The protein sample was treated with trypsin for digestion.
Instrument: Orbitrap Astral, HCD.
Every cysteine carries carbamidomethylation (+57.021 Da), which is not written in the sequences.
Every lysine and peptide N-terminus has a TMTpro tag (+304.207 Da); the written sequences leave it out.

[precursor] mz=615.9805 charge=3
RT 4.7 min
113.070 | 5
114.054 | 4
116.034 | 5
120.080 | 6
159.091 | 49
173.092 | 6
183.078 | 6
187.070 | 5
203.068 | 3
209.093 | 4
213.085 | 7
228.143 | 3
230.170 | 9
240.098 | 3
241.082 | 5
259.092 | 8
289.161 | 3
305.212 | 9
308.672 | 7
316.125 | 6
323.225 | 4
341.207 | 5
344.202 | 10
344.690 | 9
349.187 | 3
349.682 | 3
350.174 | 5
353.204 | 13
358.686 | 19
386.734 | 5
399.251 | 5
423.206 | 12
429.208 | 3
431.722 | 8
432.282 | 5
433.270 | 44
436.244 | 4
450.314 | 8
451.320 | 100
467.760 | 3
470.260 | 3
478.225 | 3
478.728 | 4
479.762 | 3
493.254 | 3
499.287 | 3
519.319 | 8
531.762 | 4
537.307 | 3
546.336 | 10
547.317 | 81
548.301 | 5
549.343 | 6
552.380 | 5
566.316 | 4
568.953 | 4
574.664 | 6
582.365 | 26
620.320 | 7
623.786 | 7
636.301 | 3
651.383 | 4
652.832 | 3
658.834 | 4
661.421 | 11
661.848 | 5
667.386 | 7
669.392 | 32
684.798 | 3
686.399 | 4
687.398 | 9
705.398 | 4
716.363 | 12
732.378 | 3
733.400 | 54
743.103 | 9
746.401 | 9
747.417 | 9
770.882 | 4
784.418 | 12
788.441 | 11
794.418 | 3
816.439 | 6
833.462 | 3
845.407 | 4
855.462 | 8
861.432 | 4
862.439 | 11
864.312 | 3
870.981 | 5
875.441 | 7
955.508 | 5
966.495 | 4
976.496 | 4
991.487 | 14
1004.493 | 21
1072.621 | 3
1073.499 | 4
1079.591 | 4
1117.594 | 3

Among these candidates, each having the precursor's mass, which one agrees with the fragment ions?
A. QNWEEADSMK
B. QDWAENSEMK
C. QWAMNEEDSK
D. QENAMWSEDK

A (QNWEEADSMK). b and y ions that find a matching peak: 10 for A, 4 for B, 2 for C and 2 for D.

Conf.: 0.99
Peak annotations: imm. W (159.091), internal AD (187.070), internal DS (203.068), internal EE-H2O (241.082), internal EE (259.092), whole tag (305.212), b1 (433.270), y1 (451.320), a2 (519.319), b2 (547.317), y2 (582.365), y3-H2O (651.383), y3 (669.392), a3 (705.398), b3-NH3 (716.363), b3 (733.400), y4 (784.418), b4-NH3 (845.407), y5 (855.462), b4 (862.439), y6-H2O (966.495), b5 (991.487)